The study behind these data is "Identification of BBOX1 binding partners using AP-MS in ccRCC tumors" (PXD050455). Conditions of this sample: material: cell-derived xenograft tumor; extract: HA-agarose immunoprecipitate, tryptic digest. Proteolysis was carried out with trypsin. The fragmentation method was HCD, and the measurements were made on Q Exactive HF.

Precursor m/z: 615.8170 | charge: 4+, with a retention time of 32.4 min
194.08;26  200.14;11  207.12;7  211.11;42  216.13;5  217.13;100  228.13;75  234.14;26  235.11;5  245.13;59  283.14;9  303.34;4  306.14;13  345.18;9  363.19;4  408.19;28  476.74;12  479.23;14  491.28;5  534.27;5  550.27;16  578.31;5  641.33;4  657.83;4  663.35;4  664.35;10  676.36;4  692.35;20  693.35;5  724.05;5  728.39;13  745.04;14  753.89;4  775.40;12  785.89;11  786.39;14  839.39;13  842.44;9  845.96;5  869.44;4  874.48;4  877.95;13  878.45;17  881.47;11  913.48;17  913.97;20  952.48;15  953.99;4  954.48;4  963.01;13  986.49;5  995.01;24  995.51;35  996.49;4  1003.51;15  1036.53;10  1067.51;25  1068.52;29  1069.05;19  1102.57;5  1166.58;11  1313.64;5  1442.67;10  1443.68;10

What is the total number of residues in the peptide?
Length: 21 residues.

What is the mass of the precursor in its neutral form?
Evaluating 4 × (m/z − 1.00728) gives 2459.239 Da.

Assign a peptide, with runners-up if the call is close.
VQPFYAALKEFVDLM[Oxidation]NSKESK
ID confidence: secure
Lower-ranked matches: n/a

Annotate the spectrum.
234.14 [y(2)], 363.19 [y(3)], 491.28 [y(4)], 578.31 [y(5)], 692.35 [y(6)], 839.39 [y(7)], 952.48 [y(8)], 476.74 [y(8) 2+], 1067.51 [y(9)], 1166.58 [y(10)], 1313.64 [y(11)], 1442.67 [y(12)], 785.89 [y(13) 2+], 842.44 [y(14) 2+], 877.95 [y(15) 2+], 913.48 [y(16) 2+], 995.01 [y(17) 2+], 745.04 [y(19) 3+], 228.13 [b(2)], 216.13 [y(2)-H2O], 345.18 [y(3)-H2O], 775.40 [y(7)-CH4SO], 1003.51 [y(9)-CH4SO], 1102.57 [y(10)-CH4SO], 753.89 [y(13)-CH4SO 2+], 845.96 [y(15)-CH4SO 2+], 869.44 [y(15)-NH3 2+], 881.47 [y(16)-CH4SO 2+], 963.01 [y(17)-CH4SO 2+], 986.49 [y(17)-NH3 2+], 211.11 [b(2)-NH3], 200.14 [a(2)], 217.13 [internal PF-CO], 235.11 [internal YA], 245.13 [internal PF], 306.14 [internal YAA], 408.19 [internal PFY], 479.23 [internal PFYA], 550.27 [internal PFYAA], 663.35 [internal PFYAAL], 786.39 [y(13) 2+ M+1], 878.45 [y(15) 2+ M+1], 995.51 [y(17) 2+ M+1], 1068.52 [y(9) M+1], 1443.68 [y(12) M+1]